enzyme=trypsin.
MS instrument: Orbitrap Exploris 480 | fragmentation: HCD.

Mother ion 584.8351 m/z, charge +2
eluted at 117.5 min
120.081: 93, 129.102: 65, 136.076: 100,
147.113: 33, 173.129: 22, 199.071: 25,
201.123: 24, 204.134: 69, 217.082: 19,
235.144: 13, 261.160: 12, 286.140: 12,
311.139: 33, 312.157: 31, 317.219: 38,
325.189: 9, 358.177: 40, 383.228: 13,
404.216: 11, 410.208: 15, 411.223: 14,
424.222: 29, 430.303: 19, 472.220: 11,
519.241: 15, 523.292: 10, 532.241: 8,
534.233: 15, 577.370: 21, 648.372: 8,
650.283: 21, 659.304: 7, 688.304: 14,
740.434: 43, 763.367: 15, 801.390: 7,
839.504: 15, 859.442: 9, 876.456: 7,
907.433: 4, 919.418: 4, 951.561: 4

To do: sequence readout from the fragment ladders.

A neutral mass of 1167.656 Da follows from the precursor at m/z 584.8351 with charge 2+.

The y ions, taken from the C-terminus, build up from water plus a proton (19.018):
y1 147.113: +128.095 = K
y2 204.134: +57.021 = G
y3 317.219: +113.085 = L/I
y4 430.303: +113.084 = L/I
y5 577.370: +147.067 = F
y6 740.434: +163.064 = Y
y7 839.504: +99.070 = V
Spacing between the final y ion and MH+: 329.16 = an open gap

Putting the steps together: <329.16>VYFLLGK. This is not a full sequence. Each L may be isoleucine.

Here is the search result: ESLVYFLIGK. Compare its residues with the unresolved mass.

Gap 329.16 -> ESL (329.159)
The whole peptide comes to 1167.654 Da, against 1167.656 measured.

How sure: confident, 99%
Ions assigned:
* 147.113 = y1
* 204.134 = y2
* 317.219 = y3
* 430.303 = y4
* 577.370 = y5
* 740.434 = y6
* 839.504 = y7
* 217.082 = b2
* 129.102 = y1-18
* 199.071 = b2-18
* 312.157 = b3-18
* 411.223 = b4-18
* 173.129 = internal SL-28
* 201.123 = internal SL
* 261.160 = internal FL
* 311.139 = internal YF
* 410.208 = internal VYF
* 424.222 = internal YFL
* 523.292 = internal LVYF
* 120.081 = immonium F
* 136.076 = immonium Y